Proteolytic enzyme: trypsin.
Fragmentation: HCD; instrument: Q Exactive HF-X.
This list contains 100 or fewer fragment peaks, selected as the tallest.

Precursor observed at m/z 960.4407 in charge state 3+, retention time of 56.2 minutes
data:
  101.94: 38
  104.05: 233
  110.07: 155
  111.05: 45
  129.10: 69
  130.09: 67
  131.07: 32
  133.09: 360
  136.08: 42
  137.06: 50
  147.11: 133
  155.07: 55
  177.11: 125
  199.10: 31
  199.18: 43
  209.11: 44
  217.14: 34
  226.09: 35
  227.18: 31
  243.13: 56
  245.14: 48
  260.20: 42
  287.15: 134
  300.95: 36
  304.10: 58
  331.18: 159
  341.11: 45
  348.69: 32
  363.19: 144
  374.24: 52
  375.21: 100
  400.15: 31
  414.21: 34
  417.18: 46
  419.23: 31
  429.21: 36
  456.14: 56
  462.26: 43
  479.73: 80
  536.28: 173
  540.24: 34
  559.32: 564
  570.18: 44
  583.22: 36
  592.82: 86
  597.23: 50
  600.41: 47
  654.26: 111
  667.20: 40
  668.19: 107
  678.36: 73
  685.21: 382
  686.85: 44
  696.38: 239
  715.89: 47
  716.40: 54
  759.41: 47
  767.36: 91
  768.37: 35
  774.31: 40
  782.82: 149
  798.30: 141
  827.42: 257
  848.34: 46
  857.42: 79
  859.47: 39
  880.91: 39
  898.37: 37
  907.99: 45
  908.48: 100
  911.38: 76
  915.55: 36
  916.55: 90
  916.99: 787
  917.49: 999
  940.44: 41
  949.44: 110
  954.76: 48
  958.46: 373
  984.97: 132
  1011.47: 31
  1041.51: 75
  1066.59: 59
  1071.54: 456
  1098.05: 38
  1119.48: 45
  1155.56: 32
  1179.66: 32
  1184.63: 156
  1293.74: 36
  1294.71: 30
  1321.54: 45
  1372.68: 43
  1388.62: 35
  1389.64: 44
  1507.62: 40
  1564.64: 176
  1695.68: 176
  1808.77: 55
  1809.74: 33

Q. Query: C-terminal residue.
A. K, lysine.

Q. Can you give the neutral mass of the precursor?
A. First m/z − 1.00728, then × 3: 2878.300 Da.

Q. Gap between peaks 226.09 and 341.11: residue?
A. The two peaks differ by 115.02; this matches aspartate (D), residue mass 115.03.

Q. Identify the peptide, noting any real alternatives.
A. [-17.0265]-QNDDNDLIAHSDADGMILMMHPVSEK
Assignment confidence: 99%

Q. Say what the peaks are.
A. Imm-M = 104.05 | Imm-H = 110.07 | y1-H2O+ = 129.10 | y1-NH3+ = 130.09 | y1+ = 147.11 | internal LI-CO = 199.18 | internal AH = 209.11 | internal MI-CO = 217.14 | b2+ = 226.09 | internal LI = 227.18 | internal MI = 245.14 | internal DGM = 304.10 | b3+ = 341.11 | y6++ = 348.69 | y3+ = 363.19 | internal MMH = 400.15 | y7++ = 414.21 | internal DGMI = 417.18 | b4+ = 456.14 | y4+ = 462.26 | y8++ = 479.73 | y9++ = 536.28 | y5+ = 559.32 | b5+ = 570.18 | y10++ = 592.82 | b6-H2O+ = 667.20 | b6-NH3+ = 668.19 | y6-H2O+ = 678.36 | b6+ = 685.21 | y12++ = 686.85 | y6+ = 696.38 | b15-NH3++ = 774.31 | b15++ = 782.82 | b7+ = 798.30 | y7+ = 827.42 | b16++ = 848.34 | y16++ = 880.91 | b8+ = 911.38 | y8-H2O+ = 940.44 | y17++ = 949.44 | p-NH3+++ = 954.76 | y8+ = 958.46 | y18++ = 984.97 | y19++ = 1041.51 | y9+ = 1071.54 | y20++ = 1098.05 | b10+ = 1119.48 | y21++ = 1155.56 | y10+ = 1184.63 | b12+ = 1321.54 | y12+ = 1372.68 | b14+ = 1507.62 | b15+ = 1564.64 | b16+ = 1695.68 | b17+ = 1808.77

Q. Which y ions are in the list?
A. y1, y3, y4, y5, y6, y7, y8, y9, y10, y12, y16, y17, y18, y19, y20 and y21.